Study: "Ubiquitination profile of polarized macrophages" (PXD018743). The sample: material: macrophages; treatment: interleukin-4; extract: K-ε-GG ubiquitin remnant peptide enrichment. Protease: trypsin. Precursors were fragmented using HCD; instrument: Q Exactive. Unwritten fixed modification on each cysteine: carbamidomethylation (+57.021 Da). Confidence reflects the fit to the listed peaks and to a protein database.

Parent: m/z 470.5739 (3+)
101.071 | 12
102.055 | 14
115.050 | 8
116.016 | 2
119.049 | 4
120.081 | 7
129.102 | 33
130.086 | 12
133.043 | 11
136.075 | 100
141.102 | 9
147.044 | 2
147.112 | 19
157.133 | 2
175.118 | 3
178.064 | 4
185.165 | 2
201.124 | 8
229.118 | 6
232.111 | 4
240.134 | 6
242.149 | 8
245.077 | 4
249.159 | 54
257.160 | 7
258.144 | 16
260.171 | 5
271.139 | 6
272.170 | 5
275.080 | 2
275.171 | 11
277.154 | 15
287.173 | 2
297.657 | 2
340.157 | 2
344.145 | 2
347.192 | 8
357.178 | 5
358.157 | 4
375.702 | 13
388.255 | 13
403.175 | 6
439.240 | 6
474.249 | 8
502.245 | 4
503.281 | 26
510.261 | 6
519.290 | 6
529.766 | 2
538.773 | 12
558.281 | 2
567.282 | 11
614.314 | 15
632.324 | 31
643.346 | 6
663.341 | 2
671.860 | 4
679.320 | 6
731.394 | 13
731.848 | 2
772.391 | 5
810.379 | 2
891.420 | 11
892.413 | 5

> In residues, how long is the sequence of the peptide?
Number of residues: 10.

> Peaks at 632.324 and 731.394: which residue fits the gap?
The gap equals 99.070 and corresponds to valine (V), which has a residue mass of 99.068.

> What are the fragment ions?
y1 (147.112) | y2 (275.171) | y3 (388.255) | y4 (503.281) | y5 (632.324) | y6 (731.394) | y7 (891.420) | y8²⁺ (567.282) | b2 (277.154) | b3 (519.290) | b4 (679.320) | y1-H2O (129.102) | y1-NH3 (130.086) | y2-H2O (257.160) | y2-NH3 (258.144) | y5-H2O (614.314) | y8-H2O²⁺ (558.281) | a2 (249.159) | VE-CO internal (201.124) | VE internal (229.118) | LQ internal (242.149) | ED internal (245.077) | VED internal (344.145) | DLQ internal (357.178) | EDL internal (358.157) | K[GG]C internal (403.175) | K[GG]CV internal (502.245) | imm(Q) (101.071) | imm(E) (102.055) | imm(C(cam)) (133.043) | imm(Y) (136.075)

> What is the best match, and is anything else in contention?
YLK[GG]CVEDLQK, very strong